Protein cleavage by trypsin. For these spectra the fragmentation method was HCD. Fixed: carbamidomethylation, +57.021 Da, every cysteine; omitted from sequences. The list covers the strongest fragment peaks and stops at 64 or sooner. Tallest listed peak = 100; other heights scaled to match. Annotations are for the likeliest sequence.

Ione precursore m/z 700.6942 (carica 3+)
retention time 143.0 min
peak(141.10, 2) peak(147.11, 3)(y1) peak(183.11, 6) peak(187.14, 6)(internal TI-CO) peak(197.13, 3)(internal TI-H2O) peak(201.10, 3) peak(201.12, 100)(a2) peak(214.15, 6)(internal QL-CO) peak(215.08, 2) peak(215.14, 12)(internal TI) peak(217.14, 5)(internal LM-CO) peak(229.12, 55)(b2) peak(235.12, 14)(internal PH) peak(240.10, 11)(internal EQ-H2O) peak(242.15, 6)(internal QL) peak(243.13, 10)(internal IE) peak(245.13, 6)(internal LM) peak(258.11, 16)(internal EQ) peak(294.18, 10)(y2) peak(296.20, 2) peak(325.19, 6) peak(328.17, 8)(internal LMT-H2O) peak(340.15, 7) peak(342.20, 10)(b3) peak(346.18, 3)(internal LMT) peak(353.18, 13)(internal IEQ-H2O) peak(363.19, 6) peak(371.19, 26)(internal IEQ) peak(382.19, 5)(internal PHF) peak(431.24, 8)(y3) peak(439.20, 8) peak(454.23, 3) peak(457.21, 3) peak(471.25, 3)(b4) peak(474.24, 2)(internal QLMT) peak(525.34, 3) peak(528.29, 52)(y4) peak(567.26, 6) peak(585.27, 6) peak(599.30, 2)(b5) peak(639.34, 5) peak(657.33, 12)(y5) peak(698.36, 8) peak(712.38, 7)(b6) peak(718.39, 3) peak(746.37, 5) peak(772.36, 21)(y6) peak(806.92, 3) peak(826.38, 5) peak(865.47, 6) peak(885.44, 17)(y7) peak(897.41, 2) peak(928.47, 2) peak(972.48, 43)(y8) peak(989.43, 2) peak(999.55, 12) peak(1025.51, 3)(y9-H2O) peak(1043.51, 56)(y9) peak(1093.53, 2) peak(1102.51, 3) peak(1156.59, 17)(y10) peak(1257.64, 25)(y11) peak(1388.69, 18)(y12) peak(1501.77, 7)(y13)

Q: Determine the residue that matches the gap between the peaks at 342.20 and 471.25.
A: The distance between the peaks is 129.05, which fits the residue mass of glutamate (E), 129.04.

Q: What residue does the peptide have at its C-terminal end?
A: The residue is lysine (K).

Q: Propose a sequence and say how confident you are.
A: {"DLIEQLMTIASLDEPHFK": "99%"}

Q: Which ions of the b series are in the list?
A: b2, b3, b4, b5 and b6.